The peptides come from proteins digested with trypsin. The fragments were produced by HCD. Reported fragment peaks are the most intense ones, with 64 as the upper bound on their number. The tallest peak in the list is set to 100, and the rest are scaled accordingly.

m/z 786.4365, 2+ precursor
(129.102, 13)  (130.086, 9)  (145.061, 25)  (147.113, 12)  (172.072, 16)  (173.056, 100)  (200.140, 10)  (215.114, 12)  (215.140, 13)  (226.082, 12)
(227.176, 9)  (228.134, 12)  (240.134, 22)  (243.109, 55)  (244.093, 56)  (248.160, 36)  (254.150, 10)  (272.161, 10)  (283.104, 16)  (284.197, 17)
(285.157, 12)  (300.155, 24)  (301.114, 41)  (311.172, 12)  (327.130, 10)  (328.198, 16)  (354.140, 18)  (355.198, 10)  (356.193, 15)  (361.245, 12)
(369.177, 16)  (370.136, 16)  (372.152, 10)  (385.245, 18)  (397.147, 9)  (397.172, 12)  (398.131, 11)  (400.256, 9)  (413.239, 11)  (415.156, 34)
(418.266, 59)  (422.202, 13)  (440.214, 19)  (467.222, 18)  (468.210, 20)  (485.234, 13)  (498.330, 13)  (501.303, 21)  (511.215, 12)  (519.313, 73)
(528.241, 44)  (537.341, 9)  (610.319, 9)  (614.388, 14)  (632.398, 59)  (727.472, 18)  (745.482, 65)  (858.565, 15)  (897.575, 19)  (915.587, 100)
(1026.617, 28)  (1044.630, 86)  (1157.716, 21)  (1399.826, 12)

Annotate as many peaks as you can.
147.113 y1 | 248.160 y2 | 361.245 y3 | 418.266 y4 | 519.313 y5 | 632.398 y6 | 745.482 y7 | 858.565 y8 | 915.587 y9 | 1044.630 y10 | 1157.716 y11 | 1399.826 y14 | 173.056 b1 | 244.093 b2 | 301.114 b3 | 415.156 b4 | 528.241 b5 | 129.102 y1-H2O | 130.086 y1-NH3 | 400.256 y4-H2O | 501.303 y5-H2O | 614.388 y6-H2O | 727.472 y7-H2O | 897.575 y9-H2O | 1026.617 y10-H2O | 226.082 b2-H2O | 283.104 b3-H2O | 397.147 b4-H2O | 398.131 b4-NH3 | 511.215 b5-NH3 | 145.061 a1 | 172.072 int GN | 200.140 int NL-CO | 215.140 int LT | 227.176 int IL | 228.134 int NL | 243.109 int AGN | 254.150 int LTG-H2O | 272.161 int LTG | 284.197 int GIL | 285.157 int GNL | 300.155 int LEG | 356.193 int AGNL | 385.245 int LLTG | 413.239 int LEGI

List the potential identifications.
[+43.0058]-EAGNLEGILLTGLTK (confident)